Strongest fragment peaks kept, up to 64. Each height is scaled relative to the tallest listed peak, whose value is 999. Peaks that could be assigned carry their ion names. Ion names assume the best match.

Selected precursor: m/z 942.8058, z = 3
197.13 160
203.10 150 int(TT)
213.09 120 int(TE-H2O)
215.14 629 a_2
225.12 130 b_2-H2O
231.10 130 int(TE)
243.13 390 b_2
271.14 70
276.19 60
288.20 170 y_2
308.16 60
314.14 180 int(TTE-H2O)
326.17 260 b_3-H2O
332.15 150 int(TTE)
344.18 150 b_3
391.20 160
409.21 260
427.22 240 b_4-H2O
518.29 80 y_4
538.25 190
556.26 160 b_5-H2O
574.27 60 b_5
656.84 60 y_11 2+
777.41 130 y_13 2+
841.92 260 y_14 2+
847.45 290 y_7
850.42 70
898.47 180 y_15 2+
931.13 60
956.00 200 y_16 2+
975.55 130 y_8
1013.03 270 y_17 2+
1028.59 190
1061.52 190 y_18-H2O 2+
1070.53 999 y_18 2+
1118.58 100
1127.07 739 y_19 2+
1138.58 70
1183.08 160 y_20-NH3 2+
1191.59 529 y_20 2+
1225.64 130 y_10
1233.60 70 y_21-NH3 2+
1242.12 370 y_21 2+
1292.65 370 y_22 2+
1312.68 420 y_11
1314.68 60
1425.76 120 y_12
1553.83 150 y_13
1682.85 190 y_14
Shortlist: {"ELTTEIDNN[+0.9840]IEQISSYKSEITELR": 0.80, "ELTTEIDN[+0.9840]NIEQISSYKSEITELR": 0.20}
The peaks do not settle the modification site.
Neutral mass: 2825.396 Da

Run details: Species: Mus musculus. Recorded for this sample: material: brain. Digestion: trypsin. The mass spectrometer was Q Exactive.